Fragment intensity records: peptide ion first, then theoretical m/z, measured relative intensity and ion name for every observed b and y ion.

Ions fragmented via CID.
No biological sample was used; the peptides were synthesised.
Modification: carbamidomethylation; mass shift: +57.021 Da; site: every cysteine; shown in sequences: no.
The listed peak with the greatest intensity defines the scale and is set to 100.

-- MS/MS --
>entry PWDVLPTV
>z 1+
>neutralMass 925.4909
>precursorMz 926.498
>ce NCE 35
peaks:
284.139 ... 5.0% b2
316.187 ... 4.0% y3
399.166 ... 49.0% b3
429.271 ... 6.0% y4
498.235 ... 30.0% b4
611.319 ... 100.0% b5
708.372 ... 3.0% b6
809.419 ... 11.0% b7

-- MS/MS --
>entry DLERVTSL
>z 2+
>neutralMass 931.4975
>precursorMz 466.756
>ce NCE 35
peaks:
132.102 ... 1.0% y1
219.134 ... 60.0% y2
229.118 ... 23.0% b2
320.182 ... 16.0% y3
358.161 ... 10.0% b3
401.209 ... 14.0% b7^2
409.243 ... 3.0% y7^2
419.250 ... 7.0% y4
514.262 ... 9.0% b4
575.351 ... 16.0% y5
613.330 ... 30.0% b5
704.394 ... 57.0% y6
714.378 ... 100.0% b6
801.410 ... 39.0% b7

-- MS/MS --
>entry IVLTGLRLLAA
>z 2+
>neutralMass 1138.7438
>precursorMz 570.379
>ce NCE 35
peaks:
213.160 ... 6.8% b2
274.176 ... 2.7% y3
326.244 ... 2.7% b3
357.237 ... 2.7% y7^2
377.253 ... 1.4% b7^2
387.260 ... 4.1% y4
427.292 ... 6.8% b4
433.795 ... 6.8% b8^2
464.303 ... 9.6% y9^2
484.313 ... 8.2% b5
490.337 ... 32.9% b9^2
513.837 ... 12.3% y10^2
525.855 ... 100.0% b10^2
543.361 ... 30.1% y5
597.397 ... 4.1% b6
656.445 ... 6.8% y6
713.467 ... 15.1% y7
753.498 ... 9.6% b7
814.515 ... 13.7% y8
866.582 ... 12.3% b8
927.599 ... 17.8% y9
979.666 ... 54.8% b9
1026.667 ... 2.7% y10

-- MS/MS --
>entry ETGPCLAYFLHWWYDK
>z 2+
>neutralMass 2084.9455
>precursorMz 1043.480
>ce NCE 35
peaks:
385.172 ... 3.3% b4
425.203 ... 15.0% y3
545.202 ... 3.3% b5
611.282 ... 26.7% y4
645.303 ... 5.0% b11^2
658.286 ... 5.0% b6
679.322 ... 3.3% y9^2
771.382 ... 5.0% y11^2
797.362 ... 38.3% y5
831.382 ... 1.7% b13^2
892.387 ... 6.7% b8
899.924 ... 100.0% y13^2
912.914 ... 28.3% b14^2
928.435 ... 48.3% y14^2
934.421 ... 55.0% y6
970.427 ... 33.3% b15^2
978.959 ... 13.3% y15^2
1047.505 ... 3.3% y7
1152.539 ... 6.7% b10
1194.573 ... 26.7% y8
1289.598 ... 21.7% b11
1357.636 ... 55.0% y9
1428.674 ... 18.3% y10
1475.678 ... 15.0% b12
1541.758 ... 5.0% y11
1661.757 ... 5.0% b13
1824.820 ... 16.7% b14
1939.847 ... 10.0% b15

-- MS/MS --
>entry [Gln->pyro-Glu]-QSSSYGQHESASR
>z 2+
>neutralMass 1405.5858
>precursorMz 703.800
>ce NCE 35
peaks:
262.151 ... 5.0% y2
286.103 ... 1.0% b3
333.188 ... 7.0% y3
343.664 ... 6.0% y6^2
373.135 ... 7.0% b4
420.220 ... 43.0% y4
436.204 ... 11.0% y8^2
517.736 ... 42.0% y9^2
536.199 ... 6.0% b5
537.710 ... 1.0% b10^2
549.263 ... 48.0% y5
561.252 ... 11.0% y10^2
573.228 ... 1.0% b11^2
593.220 ... 7.0% b6
604.768 ... 12.0% y11^2
686.322 ... 100.0% y6
721.279 ... 2.0% b7
814.380 ... 18.0% y7
858.338 ... 22.0% b8
871.402 ... 75.0% y8
987.380 ... 29.0% b9
1034.465 ... 11.0% y9
1074.412 ... 7.0% b10
1145.449 ... 6.0% b11
1232.481 ... 3.0% b12

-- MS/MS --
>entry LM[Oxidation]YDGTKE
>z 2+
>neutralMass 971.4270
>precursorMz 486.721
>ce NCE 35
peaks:
148.060 ... 4.0% y1
261.127 ... 26.0% b2
276.155 ... 6.0% y2
377.203 ... 1.0% y3
413.194 ... 3.0% b7^2
424.190 ... 6.0% b3
430.179 ... 5.0% y7^2
434.225 ... 14.0% y4
539.217 ... 7.0% b4
549.251 ... 13.0% y5
697.286 ... 8.0% b6
712.315 ... 100.0% y6
825.381 ... 9.0% b7
859.350 ... 9.0% y7

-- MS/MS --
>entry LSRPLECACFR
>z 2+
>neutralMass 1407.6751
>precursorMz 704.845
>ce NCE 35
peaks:
322.187 ... 3.0% y2
357.224 ... 22.0% b3
421.668 ... 1.0% y6^2
428.721 ... 3.0% b7^2
464.239 ... 3.0% b8^2
478.210 ... 3.0% y7^2
482.218 ... 4.0% y3
526.736 ... 11.0% y8^2
544.255 ... 4.0% b9^2
553.255 ... 6.0% y4
567.361 ... 4.0% b5
604.787 ... 7.0% y9^2
617.789 ... 3.0% b10^2
648.303 ... 11.0% y10^2
696.404 ... 72.0% b6
713.286 ... 24.0% y5
842.328 ... 13.0% y6
856.435 ... 4.0% b7
927.472 ... 9.0% b8
955.412 ... 5.0% y7
1052.465 ... 100.0% y8
1087.502 ... 11.0% b9
1234.571 ... 9.0% b10